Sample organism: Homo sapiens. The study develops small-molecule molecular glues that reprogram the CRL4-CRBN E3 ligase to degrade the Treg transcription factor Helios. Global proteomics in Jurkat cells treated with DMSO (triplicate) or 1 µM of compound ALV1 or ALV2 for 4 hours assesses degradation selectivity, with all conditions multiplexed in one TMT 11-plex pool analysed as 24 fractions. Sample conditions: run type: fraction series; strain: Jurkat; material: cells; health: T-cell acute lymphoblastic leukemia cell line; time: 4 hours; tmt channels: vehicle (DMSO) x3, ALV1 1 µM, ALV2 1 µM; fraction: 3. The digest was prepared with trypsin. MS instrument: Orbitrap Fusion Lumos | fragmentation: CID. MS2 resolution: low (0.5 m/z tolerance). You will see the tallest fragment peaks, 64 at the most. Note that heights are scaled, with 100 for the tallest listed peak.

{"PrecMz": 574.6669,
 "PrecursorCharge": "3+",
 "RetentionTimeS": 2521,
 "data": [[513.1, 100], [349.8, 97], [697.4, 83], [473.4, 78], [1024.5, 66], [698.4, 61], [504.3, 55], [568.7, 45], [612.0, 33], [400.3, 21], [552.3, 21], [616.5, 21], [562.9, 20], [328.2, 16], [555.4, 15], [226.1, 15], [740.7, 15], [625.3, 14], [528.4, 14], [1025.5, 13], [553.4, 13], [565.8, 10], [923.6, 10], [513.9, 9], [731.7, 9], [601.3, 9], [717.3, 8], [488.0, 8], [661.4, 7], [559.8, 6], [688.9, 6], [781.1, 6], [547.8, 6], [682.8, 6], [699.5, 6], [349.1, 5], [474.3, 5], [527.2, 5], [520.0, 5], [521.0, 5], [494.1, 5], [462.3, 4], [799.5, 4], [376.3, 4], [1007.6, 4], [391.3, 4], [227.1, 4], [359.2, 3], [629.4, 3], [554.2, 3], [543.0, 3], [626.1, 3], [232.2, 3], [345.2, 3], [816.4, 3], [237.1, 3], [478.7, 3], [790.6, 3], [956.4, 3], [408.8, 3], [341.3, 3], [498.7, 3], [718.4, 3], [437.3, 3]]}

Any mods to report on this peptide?
Yes, the peptide has a TMT 6/10/11-plex tag on the N-terminus and a TMT 6/10/11-plex tag on K11.

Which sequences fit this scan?
(tmt)-EPIQPETPQPK(tmt), 99%

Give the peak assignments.
* 237.1 = y2²⁺
* 349.8 = y4²⁺
* 359.2 = b1
* 376.3 = y1
* 400.3 = y5²⁺
* 462.3 = b6²⁺
* 473.4 = y2
* 474.3 = y2 M+1
* 513.1 = b7²⁺ or y7²⁺
* 552.3 = b8-H2O²⁺ or b3-NH3
* 568.7 = prec-H2O³⁺
* 601.3 = y3
* 616.5 = b9-H2O²⁺
* 697.4 = b4
* 698.4 = y4
* 699.5 = y4 M+1
* 799.5 = y5
* 923.6 = b6
* 1024.5 = b7

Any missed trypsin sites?
None present.

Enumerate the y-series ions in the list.
y1, y2, y3, y4 and y5.